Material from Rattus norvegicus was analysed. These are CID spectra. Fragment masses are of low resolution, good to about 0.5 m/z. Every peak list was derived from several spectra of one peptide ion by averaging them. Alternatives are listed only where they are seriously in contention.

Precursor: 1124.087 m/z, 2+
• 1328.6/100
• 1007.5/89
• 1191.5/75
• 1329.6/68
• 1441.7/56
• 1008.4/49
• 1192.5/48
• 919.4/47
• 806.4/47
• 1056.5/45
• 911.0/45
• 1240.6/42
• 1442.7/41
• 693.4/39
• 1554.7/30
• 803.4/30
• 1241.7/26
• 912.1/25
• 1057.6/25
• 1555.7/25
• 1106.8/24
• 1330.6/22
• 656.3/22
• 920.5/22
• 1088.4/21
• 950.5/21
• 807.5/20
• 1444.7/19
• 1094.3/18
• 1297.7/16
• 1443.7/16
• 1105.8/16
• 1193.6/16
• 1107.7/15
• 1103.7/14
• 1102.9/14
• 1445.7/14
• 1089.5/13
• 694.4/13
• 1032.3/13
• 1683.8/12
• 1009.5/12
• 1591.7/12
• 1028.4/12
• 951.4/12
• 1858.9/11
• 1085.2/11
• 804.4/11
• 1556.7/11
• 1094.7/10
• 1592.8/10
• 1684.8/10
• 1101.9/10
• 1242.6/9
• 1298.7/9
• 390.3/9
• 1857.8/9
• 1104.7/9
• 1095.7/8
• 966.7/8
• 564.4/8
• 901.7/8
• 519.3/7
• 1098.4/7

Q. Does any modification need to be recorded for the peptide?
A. No, nothing to report.

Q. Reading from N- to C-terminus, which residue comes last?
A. R = arginine.

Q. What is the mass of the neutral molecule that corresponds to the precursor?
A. 2246.159 Da, calculated as (m/z − 1.00728) × 2.

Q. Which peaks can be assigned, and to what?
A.
  390.3 y3 +QSR
  519.3 y4 +E
  656.3 y5 +H
  803.4 y6 +F
  950.5 y7 +F
  1007.5 y8 +G
  1191.5 y10 +AL
  1328.6 y11 +H
  1441.7 y12 +L
  1554.7 y13 +I
  1683.8 y14 +E
  911.0 y15^2 +H
  1032.3 y17^2 +IE
  564.4 b5
  693.4 b6 +E
  806.4 b7 +I
  919.4 b8 +L
  1056.5 b9 +H
  1240.6 b11 +AL
  1297.7 b12 +G
  1444.7 b13 +F
  1591.7 b14 +F
  1857.8 b16 +HE
  901.7 b8-H2O
  694.4 b6+i
  804.4 y6+i
  807.5 b7+i
  920.5 b8+i
  951.4 y7+i
  1008.4 y8+i
  1057.6 b9+i
  1192.5 y10+i
  1241.7 b11+i
  1298.7 b12+i
  1329.6 y11+i
  1442.7 y12+i
  1445.7 b13+i
  1555.7 y13+i
  1592.8 b14+i
  1684.8 y14+i
  1858.9 b16+i

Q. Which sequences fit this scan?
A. AIIEHEILHALGFFHEQSR (confidence 99%)

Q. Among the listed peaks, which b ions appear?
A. b5, b6, b7, b8, b9, b11, b12, b13, b14 and b16.

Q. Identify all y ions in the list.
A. y3, y4, y5, y6, y7, y8, y10, y11, y12, y13, y14, y15 and y17.